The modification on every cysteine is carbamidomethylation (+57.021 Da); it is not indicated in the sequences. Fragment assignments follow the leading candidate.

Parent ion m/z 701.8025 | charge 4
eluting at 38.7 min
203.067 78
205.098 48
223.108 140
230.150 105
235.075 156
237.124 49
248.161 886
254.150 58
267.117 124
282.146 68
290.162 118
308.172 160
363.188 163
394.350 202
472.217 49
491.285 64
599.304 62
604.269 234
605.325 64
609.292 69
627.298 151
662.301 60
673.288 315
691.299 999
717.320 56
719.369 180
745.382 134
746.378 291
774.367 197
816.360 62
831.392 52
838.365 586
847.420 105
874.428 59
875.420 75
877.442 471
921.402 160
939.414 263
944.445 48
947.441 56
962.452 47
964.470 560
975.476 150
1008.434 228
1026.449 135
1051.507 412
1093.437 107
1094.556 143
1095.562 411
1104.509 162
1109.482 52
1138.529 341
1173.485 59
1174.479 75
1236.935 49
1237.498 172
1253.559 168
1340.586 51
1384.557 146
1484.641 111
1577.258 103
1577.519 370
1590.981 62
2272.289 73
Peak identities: {"y2 +TK": 248.161, "y3 +D": 363.188, "y4 +K": 491.285, "y5 +N": 605.325, "y6 +N": 719.369, "y8 +GT": 877.442, "y9 +S": 964.470, "y10 +S": 1051.507, "y11 +S": 1138.529, "y12 +D": 1253.559, "y13 +S": 1340.586, "y15 +GS": 1484.641, "y16^2 +F": 816.360, "b4": 604.269, "b5 +S": 691.299, "b6 +F": 838.365, "b7 +T": 939.414, "b8 +S": 1026.449, "b9 +M(+15.99)": 1173.485, "y2-H2O": 230.150, "y9-NH3": 947.441, "b3-H2O": 472.217, "b5-CH4SO": 627.298, "b5-H2O": 673.288, "b6-CH4SO": 774.367, "b7-CH4SO": 875.420, "b7-H2O": 921.402, "b8-CH4SO": 962.452, "b8-H2O": 1008.434, "b9-CH4SO": 1109.482, "int. SD": 203.067, "int. FG": 205.098, "int. SM(+15.99)": 235.075, "b9 iso1": 1174.479}
Top candidate: RM(+15.99)WNSFTSM(+15.99)FGSSDSSSGTNNKDTK
Probability correct: 99%
Calculated mass: 2803.1814 Da
Error: -0.2 ppm
Explained intensity: 67%
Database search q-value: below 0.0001
Species: Schistosoma mansoni
Observed mass: 2803.181 Da
Order taken from the database: R1-N4, G11-S12, G18-T19, T24-K25

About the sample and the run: This one is from Schistosoma mansoni. Proteins were cut into peptides with trypsin.